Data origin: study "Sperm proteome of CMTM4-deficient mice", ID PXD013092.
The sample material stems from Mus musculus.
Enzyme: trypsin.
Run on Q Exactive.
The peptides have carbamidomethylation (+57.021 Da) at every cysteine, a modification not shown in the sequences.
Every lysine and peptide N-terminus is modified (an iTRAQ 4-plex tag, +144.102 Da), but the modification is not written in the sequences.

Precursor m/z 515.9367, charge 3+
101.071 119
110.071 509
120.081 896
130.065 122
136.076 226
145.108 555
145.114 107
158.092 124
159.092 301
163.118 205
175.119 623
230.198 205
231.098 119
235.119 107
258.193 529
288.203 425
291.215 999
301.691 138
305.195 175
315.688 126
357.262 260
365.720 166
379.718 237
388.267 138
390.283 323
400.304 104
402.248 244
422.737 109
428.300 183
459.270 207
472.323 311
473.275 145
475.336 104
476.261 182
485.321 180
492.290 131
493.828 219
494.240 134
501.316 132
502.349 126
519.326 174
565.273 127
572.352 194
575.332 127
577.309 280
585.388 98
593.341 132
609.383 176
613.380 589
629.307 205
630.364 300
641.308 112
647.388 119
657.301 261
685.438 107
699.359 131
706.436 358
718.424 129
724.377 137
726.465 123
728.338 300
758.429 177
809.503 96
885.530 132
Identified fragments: 175.119 is y1 +R; 641.308 is y5; 630.364 is b4; 315.688 is b4 2+; 758.429 is b5 +Q; 379.718 is b5 2+; 158.092 is y1-NH3; 476.261 is y4-CH4SO; 577.309 is y5-CH4SO; 724.377 is y6-CH4SO; 101.071 is imm. Q; 120.081 is imm. F; 145.108 is intact tag
Possible identities:
1) RISEQFTAM[Oxidation]FR (98%)
Modifications: oxidation on M9
Precursor mass error: -0.6 ppm
Intensity explained: 26%
Neutral mass: 1544.788 Da
Order not fixed by the main ion series: R1-E4, T7-F10